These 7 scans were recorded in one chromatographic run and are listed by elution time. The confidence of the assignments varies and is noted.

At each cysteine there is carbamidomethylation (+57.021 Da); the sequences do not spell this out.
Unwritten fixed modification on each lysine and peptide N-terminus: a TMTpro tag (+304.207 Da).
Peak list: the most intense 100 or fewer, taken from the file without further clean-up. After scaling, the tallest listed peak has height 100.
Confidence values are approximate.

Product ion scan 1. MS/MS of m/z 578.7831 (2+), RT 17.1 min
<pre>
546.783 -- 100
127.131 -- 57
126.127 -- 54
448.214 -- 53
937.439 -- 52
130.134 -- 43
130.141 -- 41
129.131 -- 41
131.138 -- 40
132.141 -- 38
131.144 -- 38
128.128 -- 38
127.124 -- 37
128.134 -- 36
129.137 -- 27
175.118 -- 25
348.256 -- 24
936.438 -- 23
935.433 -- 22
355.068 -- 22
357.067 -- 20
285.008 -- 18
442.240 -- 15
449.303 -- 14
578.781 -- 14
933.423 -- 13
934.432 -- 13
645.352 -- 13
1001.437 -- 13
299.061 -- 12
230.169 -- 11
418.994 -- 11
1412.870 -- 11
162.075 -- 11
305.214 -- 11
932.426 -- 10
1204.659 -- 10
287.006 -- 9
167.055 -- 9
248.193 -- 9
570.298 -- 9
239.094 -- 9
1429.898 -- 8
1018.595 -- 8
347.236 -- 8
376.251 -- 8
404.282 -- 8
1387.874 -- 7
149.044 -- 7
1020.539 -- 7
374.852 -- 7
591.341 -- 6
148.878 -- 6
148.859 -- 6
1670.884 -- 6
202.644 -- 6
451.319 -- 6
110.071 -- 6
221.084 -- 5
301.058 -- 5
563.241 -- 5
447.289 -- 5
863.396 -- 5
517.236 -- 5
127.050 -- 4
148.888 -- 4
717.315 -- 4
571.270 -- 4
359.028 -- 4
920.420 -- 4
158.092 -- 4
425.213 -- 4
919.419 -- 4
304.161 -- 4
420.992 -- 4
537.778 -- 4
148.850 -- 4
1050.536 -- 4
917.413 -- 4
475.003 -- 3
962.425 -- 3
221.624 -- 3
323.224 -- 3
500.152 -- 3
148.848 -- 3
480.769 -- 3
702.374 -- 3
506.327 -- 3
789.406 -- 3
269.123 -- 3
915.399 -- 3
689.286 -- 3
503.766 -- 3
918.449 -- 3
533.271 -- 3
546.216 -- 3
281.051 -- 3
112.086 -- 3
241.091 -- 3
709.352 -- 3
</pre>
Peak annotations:
175.118  y1 +R
304.161  y2 +E
448.214  y4 +GS
563.241  y5 +D
376.251  b1 +A
447.289  b2 +A
709.352  b4 +M(ox)D
158.092  y1-NH3
546.216  y5-NH3
717.315  y7-CH4SO
645.352  b4-CH4SO
702.374  b5-CH4SO
789.406  b6-CH4SO
918.449  b7-CH4SO
348.256  a1
546.783  precursor-CH4SO 2+
578.781  precursor 2+
112.086  R-NH3 immonium
305.214  tag ion
126.127  reporter ion
127.124  reporter ion
127.131  reporter ion
128.128  reporter ion
128.134  reporter ion
129.131  reporter ion
129.137  reporter ion
130.134  reporter ion
130.141  reporter ion
131.138  reporter ion
131.144  reporter ion
132.141  reporter ion
Putative peptide: AAM(ox)DGSER (85%)
From protein: Low-density lipoprotein receptor-related protein 6 (Lrp6, O88572); Residues: 776-783

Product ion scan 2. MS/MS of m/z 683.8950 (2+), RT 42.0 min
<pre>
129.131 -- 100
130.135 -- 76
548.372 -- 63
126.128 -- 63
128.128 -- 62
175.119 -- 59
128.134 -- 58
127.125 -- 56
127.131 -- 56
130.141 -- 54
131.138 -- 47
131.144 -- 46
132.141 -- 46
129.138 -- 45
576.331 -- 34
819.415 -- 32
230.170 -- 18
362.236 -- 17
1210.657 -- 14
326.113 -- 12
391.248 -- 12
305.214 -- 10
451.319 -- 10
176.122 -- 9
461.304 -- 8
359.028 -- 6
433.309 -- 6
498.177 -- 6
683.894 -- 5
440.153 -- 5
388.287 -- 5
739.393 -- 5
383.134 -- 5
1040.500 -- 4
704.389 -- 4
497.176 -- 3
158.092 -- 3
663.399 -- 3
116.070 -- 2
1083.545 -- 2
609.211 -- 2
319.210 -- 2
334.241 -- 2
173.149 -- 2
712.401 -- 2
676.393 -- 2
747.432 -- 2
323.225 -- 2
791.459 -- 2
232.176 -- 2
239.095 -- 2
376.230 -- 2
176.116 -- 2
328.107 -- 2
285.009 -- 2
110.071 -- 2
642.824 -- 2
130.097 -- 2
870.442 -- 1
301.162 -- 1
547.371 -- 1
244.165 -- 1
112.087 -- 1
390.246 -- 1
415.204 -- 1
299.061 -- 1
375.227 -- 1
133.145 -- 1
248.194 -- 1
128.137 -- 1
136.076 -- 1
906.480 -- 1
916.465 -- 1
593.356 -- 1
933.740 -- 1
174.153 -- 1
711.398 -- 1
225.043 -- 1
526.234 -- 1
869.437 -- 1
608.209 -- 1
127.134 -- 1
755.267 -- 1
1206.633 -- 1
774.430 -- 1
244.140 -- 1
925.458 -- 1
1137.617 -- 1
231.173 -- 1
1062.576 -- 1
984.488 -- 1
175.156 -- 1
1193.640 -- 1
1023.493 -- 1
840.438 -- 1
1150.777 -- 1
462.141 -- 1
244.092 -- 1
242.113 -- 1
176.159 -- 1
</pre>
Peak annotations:
451.319  y1 +K
548.372  y2 +P
663.399  y3 +D
791.459  y4 +Q
906.480  y5 +D
362.236  b1 +G
461.304  b2 +V
576.331  b3 +D
704.389  b4 +Q
819.415  b5 +D
916.465  b6 +P
774.430  y4-NH3
334.241  a1
433.309  a2
676.393  a4
683.894  precursor 2+
244.092  internal-DQ
305.214  tag ion
126.128  reporter ion
127.125  reporter ion
127.131  reporter ion
127.134  reporter ion
128.128  reporter ion
128.134  reporter ion
128.137  reporter ion
129.131  reporter ion
129.138  reporter ion
130.135  reporter ion
130.141  reporter ion
131.138  reporter ion
131.144  reporter ion
132.141  reporter ion
133.145  reporter ion
Putative peptide: GVDQDPK (99%)

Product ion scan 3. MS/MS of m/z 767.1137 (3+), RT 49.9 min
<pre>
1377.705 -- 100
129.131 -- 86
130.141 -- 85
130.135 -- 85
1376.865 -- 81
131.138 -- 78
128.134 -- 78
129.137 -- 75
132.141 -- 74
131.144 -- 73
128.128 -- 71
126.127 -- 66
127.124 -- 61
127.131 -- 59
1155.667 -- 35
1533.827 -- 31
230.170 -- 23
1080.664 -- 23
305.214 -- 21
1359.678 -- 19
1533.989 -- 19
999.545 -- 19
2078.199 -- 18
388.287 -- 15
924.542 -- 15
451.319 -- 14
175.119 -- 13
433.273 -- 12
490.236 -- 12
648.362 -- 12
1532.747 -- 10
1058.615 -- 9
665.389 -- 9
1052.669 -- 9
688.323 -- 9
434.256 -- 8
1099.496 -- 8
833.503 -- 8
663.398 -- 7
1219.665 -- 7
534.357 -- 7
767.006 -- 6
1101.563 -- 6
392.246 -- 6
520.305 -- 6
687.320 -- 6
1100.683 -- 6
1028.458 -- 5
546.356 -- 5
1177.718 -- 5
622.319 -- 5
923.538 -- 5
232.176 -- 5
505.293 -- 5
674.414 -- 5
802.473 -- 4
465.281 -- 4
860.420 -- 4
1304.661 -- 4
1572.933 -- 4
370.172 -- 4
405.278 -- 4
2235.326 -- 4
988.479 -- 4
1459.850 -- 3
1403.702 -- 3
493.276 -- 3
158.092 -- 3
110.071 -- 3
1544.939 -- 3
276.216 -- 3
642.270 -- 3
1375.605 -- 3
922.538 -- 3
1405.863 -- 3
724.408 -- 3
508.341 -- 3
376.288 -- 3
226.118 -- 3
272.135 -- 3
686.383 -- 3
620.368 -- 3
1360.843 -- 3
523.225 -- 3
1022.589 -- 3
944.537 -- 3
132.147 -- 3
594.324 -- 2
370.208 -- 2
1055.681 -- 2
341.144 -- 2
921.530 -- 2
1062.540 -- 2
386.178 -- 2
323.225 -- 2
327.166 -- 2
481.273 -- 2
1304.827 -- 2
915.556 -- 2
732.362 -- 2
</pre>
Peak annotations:
451.319  y1 +K
1219.665  y8
392.246  b1 +S
520.305  b2 +Q
648.362  b3 +Q
1080.664  b4 +K
1177.718  b5 +P
1459.850  b8 +PQG
1572.933  b9 +I
534.357  y2-CH4SO
663.398  y3-CH4SO
833.503  y5-CH4SO
1058.615  y7-CH4SO
1155.667  y8-CH4SO
620.368  a3
1052.669  a4
1544.939  a9
305.214  tag ion
126.127  reporter ion
127.124  reporter ion
127.131  reporter ion
128.128  reporter ion
128.134  reporter ion
129.131  reporter ion
129.137  reporter ion
130.135  reporter ion
130.141  reporter ion
131.138  reporter ion
131.144  reporter ion
132.141  reporter ion
132.147  reporter ion
Putative peptide: SQQKPPQGIEM(ox)K (90%)
From protein: Phosphoacetylglucosamine mutase (Pgm3, Q9CYR6); Residues: 256-267
Likely co-fragmented peptide: QIQQLESNNR (2+), giving y1 175.119, y4 490.236, b2 546.356, b3 674.414, y6 732.362, b4 802.473, y7 860.420, b5 915.556, y8 988.479, y9 1101.563

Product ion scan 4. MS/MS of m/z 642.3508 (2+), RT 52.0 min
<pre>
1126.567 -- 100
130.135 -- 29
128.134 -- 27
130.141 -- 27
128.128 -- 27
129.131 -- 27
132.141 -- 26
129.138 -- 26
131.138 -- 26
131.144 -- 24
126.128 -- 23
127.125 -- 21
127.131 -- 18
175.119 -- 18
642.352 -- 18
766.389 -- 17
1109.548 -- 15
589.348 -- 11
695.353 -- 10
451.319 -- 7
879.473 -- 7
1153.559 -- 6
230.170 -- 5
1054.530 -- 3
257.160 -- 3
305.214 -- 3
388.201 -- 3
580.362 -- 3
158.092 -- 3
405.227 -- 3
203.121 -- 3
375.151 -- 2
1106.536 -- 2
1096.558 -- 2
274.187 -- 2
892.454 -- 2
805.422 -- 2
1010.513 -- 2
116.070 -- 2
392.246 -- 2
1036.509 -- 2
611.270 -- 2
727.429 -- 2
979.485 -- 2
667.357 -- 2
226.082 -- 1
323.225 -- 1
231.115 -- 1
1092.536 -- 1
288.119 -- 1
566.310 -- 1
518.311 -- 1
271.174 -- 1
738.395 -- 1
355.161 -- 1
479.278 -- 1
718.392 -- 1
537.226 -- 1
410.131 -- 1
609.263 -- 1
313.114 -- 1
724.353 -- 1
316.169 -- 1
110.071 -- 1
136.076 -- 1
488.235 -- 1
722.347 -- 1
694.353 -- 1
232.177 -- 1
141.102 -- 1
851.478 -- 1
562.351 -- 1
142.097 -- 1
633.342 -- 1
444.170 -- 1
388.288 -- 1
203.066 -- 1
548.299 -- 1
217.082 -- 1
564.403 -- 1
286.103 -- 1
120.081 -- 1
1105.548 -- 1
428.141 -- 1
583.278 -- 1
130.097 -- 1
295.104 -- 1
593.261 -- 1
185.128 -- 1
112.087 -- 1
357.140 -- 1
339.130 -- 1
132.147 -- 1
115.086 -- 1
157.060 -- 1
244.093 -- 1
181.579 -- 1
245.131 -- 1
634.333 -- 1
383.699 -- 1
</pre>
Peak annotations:
175.119  y1 +R
274.187  y2 +V
405.227  y3 +M
518.311  y4 +I
589.348  y5 +A
718.392  y6 +E
805.422  y7 +S
892.454  y8 +S
392.246  b1 +S
479.278  b2 +S
566.310  b3 +S
695.353  b4 +E
766.389  b5 +A
879.473  b6 +I
1010.513  b7 +M
158.092  y1-NH3
257.160  y2-NH3
388.201  y3-NH3
548.299  b3-H2O
667.357  a4
738.395  a5
851.478  a6
633.342  precursor-H2O 2+
642.352  precursor 2+
288.119  internal-SEA
316.169  internal-AIM
375.151  internal-SSEA
112.087  R-NH3 immonium
305.214  tag ion
126.128  reporter ion
127.125  reporter ion
127.131  reporter ion
128.128  reporter ion
128.134  reporter ion
129.131  reporter ion
129.138  reporter ion
130.135  reporter ion
130.141  reporter ion
131.138  reporter ion
131.144  reporter ion
132.141  reporter ion
132.147  reporter ion
Putative peptide: SSSEAIMVR (99%)
From protein: Cordon-bleu protein-like 1 (Cobll1, Q3UMF0); Residues: 373-381

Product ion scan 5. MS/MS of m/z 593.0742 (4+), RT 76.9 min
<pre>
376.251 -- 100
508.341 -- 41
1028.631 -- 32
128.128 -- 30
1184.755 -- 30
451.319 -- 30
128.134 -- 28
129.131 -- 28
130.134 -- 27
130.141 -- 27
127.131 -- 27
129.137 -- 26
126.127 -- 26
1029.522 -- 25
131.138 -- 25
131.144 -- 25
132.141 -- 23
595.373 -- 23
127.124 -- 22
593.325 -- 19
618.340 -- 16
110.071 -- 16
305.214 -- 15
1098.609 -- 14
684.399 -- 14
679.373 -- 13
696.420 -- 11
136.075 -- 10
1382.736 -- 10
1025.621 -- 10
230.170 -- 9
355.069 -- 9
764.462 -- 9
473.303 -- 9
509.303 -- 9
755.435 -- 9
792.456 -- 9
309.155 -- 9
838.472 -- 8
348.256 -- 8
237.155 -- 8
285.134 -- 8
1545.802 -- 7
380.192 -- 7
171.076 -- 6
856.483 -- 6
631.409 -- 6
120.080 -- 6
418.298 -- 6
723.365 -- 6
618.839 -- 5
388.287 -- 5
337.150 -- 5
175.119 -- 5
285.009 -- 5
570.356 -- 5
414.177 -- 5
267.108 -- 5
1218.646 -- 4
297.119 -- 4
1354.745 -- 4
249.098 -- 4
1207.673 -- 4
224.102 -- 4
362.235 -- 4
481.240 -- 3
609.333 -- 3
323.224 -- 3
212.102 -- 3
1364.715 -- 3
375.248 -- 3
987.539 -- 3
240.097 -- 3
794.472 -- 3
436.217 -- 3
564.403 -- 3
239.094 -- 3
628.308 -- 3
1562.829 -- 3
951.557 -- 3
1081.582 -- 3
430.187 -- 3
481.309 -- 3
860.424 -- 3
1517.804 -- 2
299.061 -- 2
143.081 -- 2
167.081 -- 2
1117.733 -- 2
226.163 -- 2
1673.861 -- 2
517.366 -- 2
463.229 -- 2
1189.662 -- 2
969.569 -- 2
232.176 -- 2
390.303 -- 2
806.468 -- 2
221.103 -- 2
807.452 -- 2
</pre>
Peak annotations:
451.319  y1 +K
226.163  y1 2+
508.341  y2 +G
595.373  y3 +S
696.420  y4 +T
987.539  y6 +YQ
376.251  b1 +A
473.303  b2 +P
570.356  b3 +P
684.399  b4 +N
755.435  b5 +A
856.483  b6 +T
969.569  b7 +L
1098.609  b8 +E
618.340  b9 2+ +H
1382.736  b10 +F
1545.802  b11 +Y
1673.861  b12 +Q
806.468  y5-H2O
807.452  y5-NH3
838.472  b6-H2O
951.557  b7-H2O
1081.582  b8-NH3
1218.646  b9-NH3
609.333  b9-H2O 2+
1364.715  b10-H2O
348.256  a1
1354.745  a10
1517.804  a11
212.102  internal-PN
249.098  internal-EH-H2O
267.108  internal-EH
285.134  internal-HF
309.155  internal-PPN
380.192  internal-LEH
414.177  internal-EHF
481.240  internal-TLEH
110.071  H immonium
120.080  F immonium
136.075  Y immonium
305.214  tag ion
126.127  reporter ion
127.124  reporter ion
127.131  reporter ion
128.128  reporter ion
128.134  reporter ion
129.131  reporter ion
129.137  reporter ion
130.134  reporter ion
130.141  reporter ion
131.138  reporter ion
131.144  reporter ion
132.141  reporter ion
618.839  b9 2+ isotope
Putative peptide: APPNATLEHFYQTSGK (99%)
From protein: Ceramide synthase 2 (Cers2, Q924Z4); Residues: 78-93

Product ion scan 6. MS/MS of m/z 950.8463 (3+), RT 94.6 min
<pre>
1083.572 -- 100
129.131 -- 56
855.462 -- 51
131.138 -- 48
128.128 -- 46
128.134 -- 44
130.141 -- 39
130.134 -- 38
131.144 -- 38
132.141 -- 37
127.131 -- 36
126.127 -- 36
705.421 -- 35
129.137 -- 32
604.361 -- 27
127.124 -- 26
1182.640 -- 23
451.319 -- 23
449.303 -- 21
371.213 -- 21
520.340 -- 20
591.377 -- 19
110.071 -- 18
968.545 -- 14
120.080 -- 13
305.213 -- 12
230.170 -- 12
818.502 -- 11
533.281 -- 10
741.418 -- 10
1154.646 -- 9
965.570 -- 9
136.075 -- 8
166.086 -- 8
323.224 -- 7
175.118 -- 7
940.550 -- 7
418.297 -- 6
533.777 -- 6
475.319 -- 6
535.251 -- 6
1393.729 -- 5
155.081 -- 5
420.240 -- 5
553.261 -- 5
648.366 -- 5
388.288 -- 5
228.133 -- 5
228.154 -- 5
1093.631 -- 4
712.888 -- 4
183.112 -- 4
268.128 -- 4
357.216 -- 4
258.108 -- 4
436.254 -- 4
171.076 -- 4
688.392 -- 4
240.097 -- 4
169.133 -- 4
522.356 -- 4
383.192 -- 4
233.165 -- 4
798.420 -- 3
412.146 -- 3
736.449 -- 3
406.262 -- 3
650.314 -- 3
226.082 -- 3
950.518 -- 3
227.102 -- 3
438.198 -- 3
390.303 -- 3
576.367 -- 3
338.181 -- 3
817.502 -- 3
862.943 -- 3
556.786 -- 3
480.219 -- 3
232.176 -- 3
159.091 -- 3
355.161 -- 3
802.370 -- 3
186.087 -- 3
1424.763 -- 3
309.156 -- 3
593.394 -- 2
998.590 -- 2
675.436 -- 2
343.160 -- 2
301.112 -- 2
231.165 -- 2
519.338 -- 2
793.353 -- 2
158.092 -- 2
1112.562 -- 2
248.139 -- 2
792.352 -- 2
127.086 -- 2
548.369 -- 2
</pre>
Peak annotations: nothing assigned
Putative peptide: unidentified

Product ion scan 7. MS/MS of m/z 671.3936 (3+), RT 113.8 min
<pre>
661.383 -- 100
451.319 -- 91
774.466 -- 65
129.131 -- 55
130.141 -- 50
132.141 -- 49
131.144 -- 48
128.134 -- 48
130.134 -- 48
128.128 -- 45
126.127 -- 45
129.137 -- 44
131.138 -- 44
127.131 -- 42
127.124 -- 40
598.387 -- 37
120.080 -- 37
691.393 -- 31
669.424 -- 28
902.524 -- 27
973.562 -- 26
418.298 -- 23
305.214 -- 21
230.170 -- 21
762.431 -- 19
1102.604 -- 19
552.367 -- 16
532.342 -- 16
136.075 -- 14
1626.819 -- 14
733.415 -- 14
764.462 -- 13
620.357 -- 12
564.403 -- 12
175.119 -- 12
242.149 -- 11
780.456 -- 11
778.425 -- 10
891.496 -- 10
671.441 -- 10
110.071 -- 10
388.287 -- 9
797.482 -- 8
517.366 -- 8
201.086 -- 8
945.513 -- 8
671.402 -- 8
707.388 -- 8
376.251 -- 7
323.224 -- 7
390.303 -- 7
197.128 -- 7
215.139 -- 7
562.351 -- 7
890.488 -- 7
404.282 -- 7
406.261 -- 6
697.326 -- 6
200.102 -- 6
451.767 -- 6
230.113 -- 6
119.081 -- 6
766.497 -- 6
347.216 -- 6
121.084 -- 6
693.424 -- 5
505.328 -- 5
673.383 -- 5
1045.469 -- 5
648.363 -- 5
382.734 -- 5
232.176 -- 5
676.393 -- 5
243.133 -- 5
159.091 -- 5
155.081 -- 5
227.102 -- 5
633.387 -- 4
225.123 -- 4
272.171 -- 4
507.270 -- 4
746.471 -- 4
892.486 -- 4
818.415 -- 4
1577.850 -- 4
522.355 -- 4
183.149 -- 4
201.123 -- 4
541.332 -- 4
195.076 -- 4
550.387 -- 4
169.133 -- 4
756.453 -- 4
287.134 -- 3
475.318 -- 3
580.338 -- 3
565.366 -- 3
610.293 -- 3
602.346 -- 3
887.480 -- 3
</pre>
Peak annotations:
451.319  y1 +K
598.387  y2 +F
669.424  y3 +A
797.482  y4 +Q
676.393  y9 2+
418.298  b1 +I
532.342  b2 +N
661.383  b3 +E
774.466  b4 +L
902.524  b5 +Q
973.562  b6 +A
1102.604  b7 +E
780.456  y4-NH3
1577.850  y11-NH3
756.453  b4-H2O
390.303  a1
633.387  a3
746.471  a4
200.102  internal-QA
201.086  internal-AE
215.139  internal-EL-CO
225.123  internal-EL-H2O
242.149  internal-LQ
243.133  internal-EL
120.080  F immonium
305.214  tag ion
126.127  reporter ion
127.124  reporter ion
127.131  reporter ion
128.128  reporter ion
128.134  reporter ion
129.131  reporter ion
129.137  reporter ion
130.134  reporter ion
130.141  reporter ion
131.138  reporter ion
131.144  reporter ion
132.141  reporter ion
121.084  F immonium isotope
Putative peptide: INELQAELQAFK (99%)
From protein: Protein diaphanous homolog 3 (Diaph3, Q9Z207); Residues: 516-527

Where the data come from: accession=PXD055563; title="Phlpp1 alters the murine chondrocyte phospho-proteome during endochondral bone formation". The sample comes from Mus musculus. Proteolysis: trypsin. The measurements were made on Orbitrap Fusion Lumos.